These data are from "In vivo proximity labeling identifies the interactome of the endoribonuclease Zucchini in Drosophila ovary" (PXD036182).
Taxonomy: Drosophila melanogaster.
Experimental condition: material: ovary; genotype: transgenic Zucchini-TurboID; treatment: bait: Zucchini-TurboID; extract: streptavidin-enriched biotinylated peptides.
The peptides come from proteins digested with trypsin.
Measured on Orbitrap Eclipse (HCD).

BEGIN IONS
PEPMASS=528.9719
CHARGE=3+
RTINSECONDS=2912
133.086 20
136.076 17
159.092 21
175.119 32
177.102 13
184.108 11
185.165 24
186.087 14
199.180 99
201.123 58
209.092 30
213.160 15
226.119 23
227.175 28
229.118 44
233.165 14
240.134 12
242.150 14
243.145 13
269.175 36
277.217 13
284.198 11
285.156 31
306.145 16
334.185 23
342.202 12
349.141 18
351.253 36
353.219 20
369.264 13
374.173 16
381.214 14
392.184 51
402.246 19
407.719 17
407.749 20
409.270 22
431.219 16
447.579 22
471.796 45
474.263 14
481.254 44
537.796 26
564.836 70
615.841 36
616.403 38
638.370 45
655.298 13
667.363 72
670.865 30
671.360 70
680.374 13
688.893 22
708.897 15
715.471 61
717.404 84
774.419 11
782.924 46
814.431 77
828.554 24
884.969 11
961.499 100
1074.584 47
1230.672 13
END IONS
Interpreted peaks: y1 (175.119), a2 (199.180), b2 (227.175), int. QGV (285.156), y5++ (334.185), y3 (402.246), y6++ (407.719), y7++ (481.254), y8++ (537.796), y10++ (615.841), y5 (667.363), y11-NH3++ (671.360), y6 (814.431), y7 (961.499), y8 (1074.584), y10 (1230.672)
ID: LLQGVIFFHQNLR - near certain
Modifications: none
Monoisotopic mass: 1583.8936 Da
Precursor error: +0.2 ppm
Intensity explained: 38%
Bond coverage: 8 of 12
Species: Drosophila melanogaster
Observed mass: 1583.894 Da
Stretches of unproven order: G4-V5, H9-Q10, N11-L12
Probable co-eluting peptide: DLIVATIALK, charge 2, m/z 528.84; its peaks: b2 (229.118), b3 (342.202), y6 (616.403), y7 (715.471), y8 (828.554)